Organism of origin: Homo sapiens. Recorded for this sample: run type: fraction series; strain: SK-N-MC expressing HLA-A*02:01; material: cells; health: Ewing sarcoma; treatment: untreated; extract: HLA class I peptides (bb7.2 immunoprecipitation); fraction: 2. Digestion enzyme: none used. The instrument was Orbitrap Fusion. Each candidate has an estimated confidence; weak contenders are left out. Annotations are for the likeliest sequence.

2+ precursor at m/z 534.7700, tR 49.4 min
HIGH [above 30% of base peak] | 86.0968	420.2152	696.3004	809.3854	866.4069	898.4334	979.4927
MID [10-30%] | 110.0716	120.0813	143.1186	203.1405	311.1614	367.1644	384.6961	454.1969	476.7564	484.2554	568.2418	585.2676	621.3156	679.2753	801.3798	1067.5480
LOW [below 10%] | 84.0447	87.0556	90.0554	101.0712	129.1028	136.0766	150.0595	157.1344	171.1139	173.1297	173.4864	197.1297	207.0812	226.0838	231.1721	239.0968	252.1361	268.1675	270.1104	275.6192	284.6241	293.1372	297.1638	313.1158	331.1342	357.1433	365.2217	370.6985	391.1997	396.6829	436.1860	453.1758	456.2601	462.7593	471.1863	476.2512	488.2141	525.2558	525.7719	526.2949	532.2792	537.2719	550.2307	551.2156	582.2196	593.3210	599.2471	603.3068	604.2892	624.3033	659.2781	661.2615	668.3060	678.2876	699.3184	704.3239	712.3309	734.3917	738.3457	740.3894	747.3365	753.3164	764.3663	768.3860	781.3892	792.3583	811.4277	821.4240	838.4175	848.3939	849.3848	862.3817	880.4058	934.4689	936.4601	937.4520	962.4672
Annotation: 90.0554 (y1); 203.1405 (y2); 532.2792 (y5); 704.3239 (y7); 801.3798 (y8); 898.4334 (y9); 171.1139 (b2); 268.1675 (b3); 365.2217 (b4); 537.2719 (b6); 624.3033 (b7); 738.3457 (b8); 866.4069 (b9); 979.4927 (b10); 848.3939 (b9-H2O); 849.3848 (b9-NH3); 962.4672 (b10-NH3); 143.1186 (a2); 838.4175 (a9); 525.7719 (precursor-H2O²⁺); 252.1361 (int(PPG)); 270.1104 (int(PGD)); 357.1433 (int(PGDS)); 367.1644 (int(PPGD)); 454.1969 (int(PPGDS)); 471.1863 (int(PGDSN)); 568.2418 (int(PPGDSN)); 599.2471 (int(PGDSNQ)); 84.0447 (immonium Q-NH3); 86.0968 (immonium L/I); 87.0556 (immonium N); 101.0712 (immonium Q)
Ranked matches:
1. GLPPGDSNQLA [firm]
Modified residues: none; Molecular formula: C45H73N13O17; Bonds covered: 8 of 10; Taxon: Homo sapiens; Observed mass: 1067.525 Da; Residues whose order the peaks leave open: G1-L2, G5-D6